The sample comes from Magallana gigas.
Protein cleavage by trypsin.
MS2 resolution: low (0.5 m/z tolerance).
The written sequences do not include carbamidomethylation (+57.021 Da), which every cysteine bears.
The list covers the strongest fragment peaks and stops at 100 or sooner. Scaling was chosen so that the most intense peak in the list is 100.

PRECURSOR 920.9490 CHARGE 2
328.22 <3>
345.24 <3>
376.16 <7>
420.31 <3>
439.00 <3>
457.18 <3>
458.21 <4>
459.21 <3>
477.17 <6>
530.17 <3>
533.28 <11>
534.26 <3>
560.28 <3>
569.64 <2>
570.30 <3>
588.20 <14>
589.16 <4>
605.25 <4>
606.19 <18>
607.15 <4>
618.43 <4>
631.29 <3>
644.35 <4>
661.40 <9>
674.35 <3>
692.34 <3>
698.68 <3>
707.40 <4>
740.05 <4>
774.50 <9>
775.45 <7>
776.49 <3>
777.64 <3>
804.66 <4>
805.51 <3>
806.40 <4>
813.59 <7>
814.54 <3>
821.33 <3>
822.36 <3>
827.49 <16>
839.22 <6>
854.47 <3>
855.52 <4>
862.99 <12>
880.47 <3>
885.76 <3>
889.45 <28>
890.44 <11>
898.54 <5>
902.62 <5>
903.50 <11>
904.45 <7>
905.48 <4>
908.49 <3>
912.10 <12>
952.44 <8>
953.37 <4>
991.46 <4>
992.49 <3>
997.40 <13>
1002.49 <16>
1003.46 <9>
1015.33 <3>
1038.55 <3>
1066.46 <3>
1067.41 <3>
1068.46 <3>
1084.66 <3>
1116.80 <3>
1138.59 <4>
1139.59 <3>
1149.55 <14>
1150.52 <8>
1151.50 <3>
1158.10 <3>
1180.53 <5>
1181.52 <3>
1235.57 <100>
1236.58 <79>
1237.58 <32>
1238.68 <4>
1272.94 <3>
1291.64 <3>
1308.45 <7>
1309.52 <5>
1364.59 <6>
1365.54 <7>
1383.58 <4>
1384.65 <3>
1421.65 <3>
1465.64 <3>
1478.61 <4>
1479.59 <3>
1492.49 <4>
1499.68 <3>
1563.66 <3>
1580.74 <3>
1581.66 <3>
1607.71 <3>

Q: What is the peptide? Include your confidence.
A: VDQDFSFIDIQGLESK
Confidence in the match: 0.99
Alternative assignments: n/a

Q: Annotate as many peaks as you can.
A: 345.24 y3-18, 533.28 y5, 534.26 y5 iso1, 588.20 b5-17, 589.16 b5-17 iso1, 605.25 b5, 644.35 y6-17, 661.40 y6, 774.50 y7, 821.33 b7-18, 889.45 y8, 890.44 y8 iso1, 912.10 parent-18^2, 952.44 b8, 953.37 b8 iso1, 1002.49 y9, 1003.46 y9 iso1, 1067.41 b9, 1149.55 y10, 1150.52 y10 iso1, 1180.53 b10, 1181.52 b10 iso1, 1236.58 y11, 1237.58 y11 iso1, 1291.64 b11-17, 1365.54 b12, 1478.61 b13, 1479.59 b13 iso1, 1607.71 b14

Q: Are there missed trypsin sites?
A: None present.

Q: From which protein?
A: Leucine-rich repeat-containing protein 16A (CGI_10005776, K1QCS7), residues 110 to 125; the same sequence is also encoded elsewhere (other genes: 2).

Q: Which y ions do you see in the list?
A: y5, y6, y7, y8, y9, y10 and y11.